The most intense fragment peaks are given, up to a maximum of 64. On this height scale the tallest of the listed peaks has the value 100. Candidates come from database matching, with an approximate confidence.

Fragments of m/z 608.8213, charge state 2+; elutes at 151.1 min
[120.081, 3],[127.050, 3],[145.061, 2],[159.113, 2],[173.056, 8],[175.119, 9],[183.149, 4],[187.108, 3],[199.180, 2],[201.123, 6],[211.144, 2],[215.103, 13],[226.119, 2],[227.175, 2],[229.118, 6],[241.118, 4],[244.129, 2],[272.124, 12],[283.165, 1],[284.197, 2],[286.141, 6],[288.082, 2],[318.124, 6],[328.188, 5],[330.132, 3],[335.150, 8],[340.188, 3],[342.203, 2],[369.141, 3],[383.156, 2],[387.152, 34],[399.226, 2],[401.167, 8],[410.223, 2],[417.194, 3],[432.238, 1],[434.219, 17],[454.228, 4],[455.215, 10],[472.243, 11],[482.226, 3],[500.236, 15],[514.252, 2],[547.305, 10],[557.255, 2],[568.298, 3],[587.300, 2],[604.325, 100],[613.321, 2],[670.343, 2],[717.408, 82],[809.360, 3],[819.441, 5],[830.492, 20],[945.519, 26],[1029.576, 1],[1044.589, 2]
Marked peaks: {"175.119": "y1", "335.150": "y2", "434.219": "y3", "547.305": "y4", "604.325": "y5", "717.408": "y6", "830.492": "y7", "945.519": "y8", "1044.589": "y9", "173.056": "b2", "272.124": "b3", "387.152": "b4", "500.236": "b5", "613.321": "b6", "670.343": "b7", "318.124": "y2-NH3", "417.194": "y3-NH3", "587.300": "y5-NH3", "369.141": "b4-H2O", "482.226": "b5-H2O", "145.061": "a2", "244.129": "a3", "472.243": "a5", "187.108": "DV-CO internal", "199.180": "IL-CO internal", "201.123": "DI-CO internal", "215.103": "DV internal", "227.175": "IL internal", "229.118": "DI internal", "284.197": "ILG internal", "328.188": "VDI internal", "330.132": "DVD internal", "342.203": "DIL internal", "399.226": "DILG internal"}
Peptide candidates:
  GDVDILGIVC[+57.0215]R	99%
Elemental formula: C51H89N15O17S; Matched intensity: 85%; Bond coverage: 9 of 10; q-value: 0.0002; Residues the ladder does not order: G1-D2

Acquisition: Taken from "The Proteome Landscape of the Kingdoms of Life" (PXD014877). Proteins were subjected to digestion with trypsin. MS2 spectra: HCD, acquired on Q Exactive.